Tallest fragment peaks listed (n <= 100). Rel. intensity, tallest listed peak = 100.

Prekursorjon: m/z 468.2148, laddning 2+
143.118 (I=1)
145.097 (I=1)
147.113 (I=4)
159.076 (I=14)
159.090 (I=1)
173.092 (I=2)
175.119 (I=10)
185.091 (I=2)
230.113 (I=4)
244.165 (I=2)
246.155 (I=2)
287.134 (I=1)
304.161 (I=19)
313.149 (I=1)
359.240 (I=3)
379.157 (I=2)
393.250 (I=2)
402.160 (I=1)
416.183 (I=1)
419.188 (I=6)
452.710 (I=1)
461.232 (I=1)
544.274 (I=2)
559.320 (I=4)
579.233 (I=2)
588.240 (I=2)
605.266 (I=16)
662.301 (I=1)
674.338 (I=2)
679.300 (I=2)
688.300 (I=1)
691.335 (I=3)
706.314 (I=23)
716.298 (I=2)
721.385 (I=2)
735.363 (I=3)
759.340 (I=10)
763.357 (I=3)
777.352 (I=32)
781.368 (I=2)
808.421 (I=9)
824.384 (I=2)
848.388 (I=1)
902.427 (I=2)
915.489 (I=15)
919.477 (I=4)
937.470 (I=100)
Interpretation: SAATWDER, probability 0.99
Molecular formula: C39H58N12O15 | Calculated mass: 934.4145 Da | Intensity explained: 45%
Ion assignments:
y6: 777.35
y5: 706.31
y2: 304.16
y4: 605.27
b2: 159.08
y1: 175.12
y6-H2O: 759.34
y3: 419.19
b3: 230.11
int. AT: 173.09
y4-NH3: 588.24
int. AT-CO: 145.10
y5-H2O: 688.30
y2-NH3: 287.13
immonium W: 159.09
y3-NH3: 402.16
y7: 848.39
y7-NH3++: 416.18
b4-H2O: 313.15

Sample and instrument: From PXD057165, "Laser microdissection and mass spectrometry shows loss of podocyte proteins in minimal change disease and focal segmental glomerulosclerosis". The sample under study is from Homo sapiens. Experimental condition: material: kidney glomeruli (laser-microdissected, FFPE biopsy); clinical group: membranous nephropathy. Proteins were proteolysed with trypsin. Which instrument? Q Exactive.